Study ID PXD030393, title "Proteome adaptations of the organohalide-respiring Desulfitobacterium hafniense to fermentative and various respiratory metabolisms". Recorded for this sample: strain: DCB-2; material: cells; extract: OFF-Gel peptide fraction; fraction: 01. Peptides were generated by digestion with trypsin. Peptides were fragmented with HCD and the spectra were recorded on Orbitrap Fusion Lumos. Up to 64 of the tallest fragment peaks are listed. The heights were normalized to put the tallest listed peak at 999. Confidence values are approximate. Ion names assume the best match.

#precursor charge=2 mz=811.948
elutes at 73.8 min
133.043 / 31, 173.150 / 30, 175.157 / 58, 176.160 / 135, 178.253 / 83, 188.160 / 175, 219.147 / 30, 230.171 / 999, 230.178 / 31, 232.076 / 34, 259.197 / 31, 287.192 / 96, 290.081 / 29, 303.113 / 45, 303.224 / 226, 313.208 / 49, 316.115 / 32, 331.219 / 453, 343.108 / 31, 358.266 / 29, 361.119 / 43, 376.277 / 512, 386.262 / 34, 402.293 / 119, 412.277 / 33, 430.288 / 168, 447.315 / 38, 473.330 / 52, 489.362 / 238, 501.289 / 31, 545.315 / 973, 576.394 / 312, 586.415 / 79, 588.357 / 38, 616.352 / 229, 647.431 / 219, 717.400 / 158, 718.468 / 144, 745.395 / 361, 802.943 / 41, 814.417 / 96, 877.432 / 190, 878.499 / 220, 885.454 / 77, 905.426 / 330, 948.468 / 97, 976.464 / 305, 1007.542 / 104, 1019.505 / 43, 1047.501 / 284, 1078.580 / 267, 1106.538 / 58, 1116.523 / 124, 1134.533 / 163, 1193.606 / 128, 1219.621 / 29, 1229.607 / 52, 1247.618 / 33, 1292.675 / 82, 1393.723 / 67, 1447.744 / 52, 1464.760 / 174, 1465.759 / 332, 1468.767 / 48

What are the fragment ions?
376.28: y1 +K[+229.1629]; 489.36: y2 +L; 576.39: y3 +S; 647.43: y4 +A; 718.47: y5 +A; 878.50: y6 +C[+57.0215]; 1007.54: y7 +E; 1078.58: y8 +A; 1193.61: y9 +D; 1292.68: y10 +V; 331.22: b1 +[+229.1629]-T; 430.29: b2 +V; 545.32: b3 +D; 616.35: b4 +A; 745.40: b5 +E; 905.43: b6 +C[+57.0215]; 976.46: b7 +A; 1047.50: b8 +A; 1134.53: b9 +S; 1247.62: b10 +L; 358.27: y1-H2O; 412.28: b2-H2O; 1116.52: b9-H2O; 1229.61: b10-H2O; 303.22: a1; 402.29: a2; 588.36: a4; 717.40: a5; 877.43: a6; 948.47: a7; 1019.51: a8; 1106.54: a9; 1219.62: a10; 802.94: precursor-H2O 2+; 232.08: int. C[+57.0215]A; 290.08: int. EC[+57.0215]; 303.11: int. C[+57.0215]AA; 316.12: int. DAE; 343.11: int. AEC[+57.0215]-H2O; 361.12: int. AEC[+57.0215]; 133.04: C(cam) immonium; 230.17: intact tag

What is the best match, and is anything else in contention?
1. [+229.1629]-TVDAEC[+57.0215]AASLK[+229.1629] (99%)

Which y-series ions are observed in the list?
y1, y2, y3, y4, y5, y6, y7, y8, y9 and y10.